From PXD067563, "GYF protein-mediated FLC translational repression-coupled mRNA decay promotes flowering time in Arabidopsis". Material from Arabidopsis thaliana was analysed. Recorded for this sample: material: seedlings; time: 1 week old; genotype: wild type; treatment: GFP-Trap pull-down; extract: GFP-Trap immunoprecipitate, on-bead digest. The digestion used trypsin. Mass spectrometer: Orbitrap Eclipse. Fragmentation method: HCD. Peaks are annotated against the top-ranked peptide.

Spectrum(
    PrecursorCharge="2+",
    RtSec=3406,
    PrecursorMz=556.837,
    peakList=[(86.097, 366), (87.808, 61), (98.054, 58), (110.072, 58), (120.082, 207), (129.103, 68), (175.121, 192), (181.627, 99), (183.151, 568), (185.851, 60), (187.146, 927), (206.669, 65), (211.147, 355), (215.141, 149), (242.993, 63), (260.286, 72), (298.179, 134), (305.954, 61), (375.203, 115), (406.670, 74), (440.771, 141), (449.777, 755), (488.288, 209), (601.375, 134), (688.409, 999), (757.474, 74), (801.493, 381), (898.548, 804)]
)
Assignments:
y6: 688.409
a2: 187.146
y8: 898.548
y8++: 449.777
internal-IP-CO: 183.151
y7: 801.493
L/I immonium: 86.097
internal-IP: 211.147
y4: 488.288
y1: 175.121
b2: 215.141
y8-H2O++: 440.771
internal-PLS: 298.179
y5: 601.375
y3: 375.203
Best candidate: TIPLSIIAER
Match confidence: 0.99
Elemental formula: C50H89N13O15; Calculated monoisotopic mass: 1111.6601 Da; Order not shown by the fragments: T1-I2, A8-E9